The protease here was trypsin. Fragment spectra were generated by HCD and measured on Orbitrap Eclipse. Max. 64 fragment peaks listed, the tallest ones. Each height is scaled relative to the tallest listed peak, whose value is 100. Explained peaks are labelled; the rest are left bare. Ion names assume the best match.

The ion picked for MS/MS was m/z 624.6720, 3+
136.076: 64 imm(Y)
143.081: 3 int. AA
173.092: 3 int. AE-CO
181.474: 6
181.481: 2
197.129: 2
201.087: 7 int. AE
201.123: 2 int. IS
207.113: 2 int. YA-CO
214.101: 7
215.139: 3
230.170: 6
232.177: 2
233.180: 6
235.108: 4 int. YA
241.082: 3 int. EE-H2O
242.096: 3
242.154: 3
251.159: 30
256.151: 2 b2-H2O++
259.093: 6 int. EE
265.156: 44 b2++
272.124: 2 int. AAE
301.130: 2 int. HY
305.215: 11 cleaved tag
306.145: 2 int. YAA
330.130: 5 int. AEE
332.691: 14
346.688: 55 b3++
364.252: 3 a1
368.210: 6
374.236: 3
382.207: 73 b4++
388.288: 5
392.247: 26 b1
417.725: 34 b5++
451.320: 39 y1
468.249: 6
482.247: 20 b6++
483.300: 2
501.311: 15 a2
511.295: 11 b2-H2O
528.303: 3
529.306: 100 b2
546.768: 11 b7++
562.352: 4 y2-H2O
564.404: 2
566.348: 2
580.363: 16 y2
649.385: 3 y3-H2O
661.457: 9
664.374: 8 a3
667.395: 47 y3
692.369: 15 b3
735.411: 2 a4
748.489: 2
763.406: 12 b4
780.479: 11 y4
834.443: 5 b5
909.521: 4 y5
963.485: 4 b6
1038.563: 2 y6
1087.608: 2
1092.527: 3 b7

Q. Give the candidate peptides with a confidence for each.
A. (+304.21)-SHYAAEEISEK(+304.21)
Match confidence: 99%

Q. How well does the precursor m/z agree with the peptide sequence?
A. The error is +1.1 ppm, given a calculated m/z of 624.6713.

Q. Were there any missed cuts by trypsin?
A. The peptide contains none.

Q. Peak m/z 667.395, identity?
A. The ion y3 gives the peak at m/z 667.395; it corresponds to the last 3 residues (SEK), charge 1+.

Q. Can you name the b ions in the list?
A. b1, b2, b3, b4, b5, b6 and b7.